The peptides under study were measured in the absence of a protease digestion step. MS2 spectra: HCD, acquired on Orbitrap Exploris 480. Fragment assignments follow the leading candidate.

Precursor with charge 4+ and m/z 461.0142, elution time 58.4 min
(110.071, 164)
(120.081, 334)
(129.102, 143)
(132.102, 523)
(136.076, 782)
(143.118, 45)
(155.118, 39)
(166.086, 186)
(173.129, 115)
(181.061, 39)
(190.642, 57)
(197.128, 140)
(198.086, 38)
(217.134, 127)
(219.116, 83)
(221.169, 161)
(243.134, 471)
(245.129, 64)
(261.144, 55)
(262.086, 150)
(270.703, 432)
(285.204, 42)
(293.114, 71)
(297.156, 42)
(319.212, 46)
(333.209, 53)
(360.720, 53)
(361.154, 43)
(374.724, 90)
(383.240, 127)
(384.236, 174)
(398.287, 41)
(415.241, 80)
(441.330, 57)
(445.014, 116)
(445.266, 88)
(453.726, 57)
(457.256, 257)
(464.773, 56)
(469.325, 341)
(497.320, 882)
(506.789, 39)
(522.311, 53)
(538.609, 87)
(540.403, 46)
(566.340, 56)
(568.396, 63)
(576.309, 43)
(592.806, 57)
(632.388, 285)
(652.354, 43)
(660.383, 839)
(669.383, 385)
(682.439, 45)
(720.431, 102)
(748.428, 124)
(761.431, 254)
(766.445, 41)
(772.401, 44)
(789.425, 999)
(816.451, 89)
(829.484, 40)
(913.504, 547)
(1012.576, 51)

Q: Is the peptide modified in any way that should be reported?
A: Yes, the following: oxidation on M7.

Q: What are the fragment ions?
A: y7 = 913.504 | y5 = 669.383 | b4 = 469.325 | Imm-F = 120.081 | y7^2+ = 457.256 | y1 = 166.086 | Imm-H = 110.071 | PFPRLH internal = 748.428 | precursor-64^4+ = 445.014 | y6 = 816.451 | precursor-64^4+ isotope = 445.266 | b7^2+ = 415.241 | b5 = 568.396 | a4 = 441.330 | b3-18^2+ = 190.642 | b8^2+ = 464.773 | b6-17^2+ = 333.209 | y8 = 1012.576 | b6 = 682.439 | VNM(ox) internal = 361.154 | y5-17 = 652.354 | b2 = 285.204 | b3 = 398.287 | y8^2+ = 506.789

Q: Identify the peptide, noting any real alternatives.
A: RKLAVNM(ox)VPFPRLHF (99%)

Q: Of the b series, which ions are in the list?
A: b2, b3, b4, b5, b6, b7 and b8.

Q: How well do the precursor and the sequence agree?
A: That is an error of -0.9 ppm, since the calculated m/z is 461.0146.